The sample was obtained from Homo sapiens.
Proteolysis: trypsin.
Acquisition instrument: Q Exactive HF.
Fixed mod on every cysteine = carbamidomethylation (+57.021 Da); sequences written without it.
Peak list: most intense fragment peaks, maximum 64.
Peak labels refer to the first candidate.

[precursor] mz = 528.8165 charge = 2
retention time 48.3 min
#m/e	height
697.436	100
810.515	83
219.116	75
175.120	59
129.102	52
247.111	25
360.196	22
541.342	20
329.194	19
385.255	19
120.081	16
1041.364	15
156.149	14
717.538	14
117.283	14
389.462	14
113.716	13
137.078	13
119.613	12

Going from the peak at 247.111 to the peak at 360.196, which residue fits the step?
The gap comes to 113.085. The residue that fits is leucine or isoleucine (L/I), residue mass 113.084.

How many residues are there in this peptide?
Its length is 10 residues.

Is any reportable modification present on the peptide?
Yes. Modification(s): oxidation on M1.

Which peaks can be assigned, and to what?
175.120  y1 +R
329.194  y3 +PG
541.342  y5 +IV
697.436  y7 +GV
810.515  y8 +L
247.111  b2 +M[Oxidation]V
360.196  b3 +L
219.116  a2

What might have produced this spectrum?
M[Oxidation]VLGVIVPGR
Reliability: 99%

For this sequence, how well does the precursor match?
Calc. m/z 528.8153, error +2.2 ppm.

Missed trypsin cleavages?
There are none.

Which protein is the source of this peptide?
Hepatocyte growth factor (HGF, P14210), residues 686 to 695.